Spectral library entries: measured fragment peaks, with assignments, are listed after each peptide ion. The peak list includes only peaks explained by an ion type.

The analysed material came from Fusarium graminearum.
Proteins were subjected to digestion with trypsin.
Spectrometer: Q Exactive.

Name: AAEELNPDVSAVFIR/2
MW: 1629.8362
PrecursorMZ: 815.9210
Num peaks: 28
115.087 46 a2
143.082 120 b2
175.120 74 y1
201.087 74 AE internal
212.103 36 NP internal
213.088 34 PD internal
228.135 31 LN internal
241.083 53 EE-H2O internal
259.093 135 EE internal
272.124 128 b3
330.130 83 AEE internal
372.178 53 EEL internal
373.174 41 a4
401.168 159 b4
435.273 78 y3
443.214 38 AEEL internal
486.259 41 a5
514.254 55 b5
534.340 37 y4
628.297 30 b6
692.412 145 y6
791.479 237 y7
906.512 84 y8
1003.560 999 y9
1100.587 47 y10-NH3
1117.603 404 y10
1230.683 127 y11
1359.720 33 y12
Certainty: probable

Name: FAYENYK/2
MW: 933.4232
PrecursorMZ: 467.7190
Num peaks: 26
84.045 24 imm(E-H2O)
84.082 70 imm(K-NH3)
87.056 28 imm(N)
102.056 16 imm(E)
120.081 999 imm(F)
129.103 74 y1-H2O
130.087 26 y1-NH3
136.076 207 imm(Y)
147.113 45 y1
191.118 267 a2
207.113 34 AY-CO internal
219.113 64 b2
226.083 11 EN-H2O internal
235.108 23 AY internal
244.094 22 EN internal
265.119 22 YE-CO internal
293.114 47 YE internal
310.177 62 y2
364.152 14 AYE internal
407.198 23 y3-NH3
424.221 69 y3
478.194 16 AYEN internal
535.256 22 y4-H2O
553.265 50 y4
716.327 120 y5
787.364 68 y6
Certainty: secure

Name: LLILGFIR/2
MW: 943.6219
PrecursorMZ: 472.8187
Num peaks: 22
86.097 999 imm(L/I)
120.081 33 imm(F)
158.093 17 y1-NH3
175.120 96 y1
199.181 619 a2
205.098 11 GF internal
227.176 435 b2
271.177 49 y2-NH3
284.198 26 ILG internal
288.204 13 y2
318.181 36 LGF internal
340.260 42 b3
418.245 11 y3-NH3
431.266 17 ILGF internal
435.272 20 y3
475.268 24 y4-NH3
492.294 356 y4
588.354 18 y5-NH3
605.379 406 y5
701.435 13 y6-NH3
718.463 442 y6
831.545 57 y7
Certainty: secure

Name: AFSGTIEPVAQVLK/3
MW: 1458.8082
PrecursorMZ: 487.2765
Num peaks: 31
102.056 576 imm(E)
120.081 999 imm(F)
129.103 170 y1-H2O
130.087 130 y1-NH3
147.113 229 y1
169.134 443 PV-CO internal
187.144 105 TI-CO internal
191.118 638 a2
197.129 229 PV internal
200.104 316 AQ internal
215.139 87 TI internal
219.114 222 b2
228.098 226 SGT-H2O internal
243.135 66 IE internal
246.109 154 SGT internal
260.198 185 y2
268.166 136 PVA internal
299.172 332 VAQ internal
359.266 125 y3
377.745 349 y7++
396.226 392 PVAQ internal
446.204 233 b5-H2O
464.215 97 b5
495.294 320 PVAQV internal
558.362 625 y5
559.286 121 b6-H2O
608.378 86 PVAQVL internal
657.432 279 y6
754.484 762 y7
865.521 96 y8-H2O
883.527 68 y8
Certainty: secure